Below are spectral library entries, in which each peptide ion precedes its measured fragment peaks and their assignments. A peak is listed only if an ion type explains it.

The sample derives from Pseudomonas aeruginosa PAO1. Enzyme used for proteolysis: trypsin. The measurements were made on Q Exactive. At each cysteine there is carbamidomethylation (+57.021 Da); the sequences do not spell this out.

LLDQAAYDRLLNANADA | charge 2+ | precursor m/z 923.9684
158.092	27	NA-CO internal
186.087	89	NA internal
187.071	18	y2-H2O
199.180	100	a2
205.082	22	y2
227.175	56	b2
228.134	13	LN internal
244.092	40	DQ internal
257.125	15	ANA internal
276.118	12	y3
300.130	16	NAN internal
301.113	19	NAD internal
315.130	38	DQA internal
342.202	36	b3
357.174	21	LDQ internal
371.165	26	NANA internal
372.151	19	y4-H2O
386.167	13	DQAA internal
428.213	32	LDQA internal
470.261	14	b4
541.296	28	b5
612.341	15	b6
729.389	17	b13++
957.507	12	y9
1046.526	42	b9
1072.535	38	y10
1131.614	20	a10
1159.607	45	b10
1217.586	28	y11-H2O
1235.601	68	y11
1244.697	44	a11
1272.695	89	b11
1288.628	17	y12-H2O
1289.613	24	y12-NH3
1306.641	93	y12
1360.654	16	y13-NH3
1377.671	59	y13
1386.739	59	b12
1429.783	26	a13
1457.777	38	b13
1571.828	15	b14
1620.756	37	y15
Conf.: very high

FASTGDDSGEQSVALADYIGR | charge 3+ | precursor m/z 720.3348
157.134	7	AL-CO internal
159.113	2	SV-CO internal
175.119	9	y1
185.128	5	AL internal
187.071	5	GE internal
187.108	2	SV internal
191.118	12	a2
219.113	16	b2
232.141	9	y2
256.165	2	ALA internal
306.144	5	b3
315.131	2	GEQ internal
345.224	7	y3
389.182	2	b4-H2O
402.163	2	SGEQ internal
508.288	34	y4
579.240	5	b6
587.815	2	y11-H2O++
623.315	43	y5
694.354	75	y6
763.287	4	b8-H2O
781.303	2	b8
807.435	53	y7
838.319	2	b9
878.474	100	y8
949.362	4	b10-H2O
967.364	12	b10
977.540	16	y9
1064.574	16	y10
1095.423	5	b11
1164.444	25	b12-H2O
1182.444	11	b12
1192.624	4	y11
1352.558	4	b14
Conf.: very high